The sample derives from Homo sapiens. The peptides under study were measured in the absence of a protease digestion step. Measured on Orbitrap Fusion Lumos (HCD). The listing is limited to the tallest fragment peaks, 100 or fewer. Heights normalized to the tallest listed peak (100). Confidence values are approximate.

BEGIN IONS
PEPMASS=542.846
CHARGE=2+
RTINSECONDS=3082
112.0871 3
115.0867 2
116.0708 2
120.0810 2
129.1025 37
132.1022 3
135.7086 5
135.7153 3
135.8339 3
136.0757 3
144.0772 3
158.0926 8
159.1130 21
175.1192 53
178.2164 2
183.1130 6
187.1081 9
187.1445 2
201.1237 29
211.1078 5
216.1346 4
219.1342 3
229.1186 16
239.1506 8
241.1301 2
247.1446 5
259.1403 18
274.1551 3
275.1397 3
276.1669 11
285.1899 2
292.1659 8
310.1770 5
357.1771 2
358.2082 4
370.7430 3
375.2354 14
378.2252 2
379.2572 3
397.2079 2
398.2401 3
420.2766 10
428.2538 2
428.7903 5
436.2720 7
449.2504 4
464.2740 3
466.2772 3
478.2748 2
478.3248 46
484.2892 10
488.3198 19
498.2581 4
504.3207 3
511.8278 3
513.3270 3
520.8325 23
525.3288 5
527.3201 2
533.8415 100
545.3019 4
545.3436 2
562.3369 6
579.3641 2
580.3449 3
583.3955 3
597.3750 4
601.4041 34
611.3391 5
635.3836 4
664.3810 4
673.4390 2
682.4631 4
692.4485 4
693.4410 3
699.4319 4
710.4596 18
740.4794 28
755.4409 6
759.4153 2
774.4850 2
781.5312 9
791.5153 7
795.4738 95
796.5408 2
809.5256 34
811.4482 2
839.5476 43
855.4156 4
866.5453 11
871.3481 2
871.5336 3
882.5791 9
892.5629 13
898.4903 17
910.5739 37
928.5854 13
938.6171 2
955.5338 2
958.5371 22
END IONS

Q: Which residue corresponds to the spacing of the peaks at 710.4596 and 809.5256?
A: Measured gap 99.0660 versus residue mass 99.0684: a match to valine (V).

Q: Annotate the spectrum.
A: 175.1192 = y1, 276.1669 = y2, 375.2354 = y3, 488.3198 = y4, 601.4041 = y5, 379.2572 = y6^2, 428.7903 = y7^2, 478.3248 = y8^2, 229.1186 = b2, 484.2892 = b4, 597.3750 = b5, 710.4596 = b6, 809.5256 = b7, 910.5739 = b8, 158.0926 = y1-NH3, 259.1403 = y2-NH3, 358.2082 = y3-NH3, 583.3955 = y5-H2O, 740.4794 = y6-NH3, 370.7430 = y6-NH3^2, 839.5476 = y7-NH3, 420.2766 = y7-NH3^2, 938.6171 = y8-NH3, 211.1078 = b2-H2O, 310.1770 = b3-H2O, 466.2772 = b4-H2O, 579.3641 = b5-H2O, 580.3449 = b5-NH3, 692.4485 = b6-H2O, 791.5153 = b7-H2O, 892.5629 = b8-H2O, 201.1237 = a2, 682.4631 = a6, 781.5312 = a7, 882.5791 = a8, 533.8415 = precursor-H2O^2, 112.0871 = R-NH3 immonium

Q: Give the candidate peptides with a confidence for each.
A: EVVRLLVTR
Match confidence: secure

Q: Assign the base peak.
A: m/z 533.8415 is labelled precursor-H2O^2, which refers to the whole peptide after loss of water.

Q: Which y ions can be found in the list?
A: y1, y2, y3, y4, y5, y6, y7 and y8.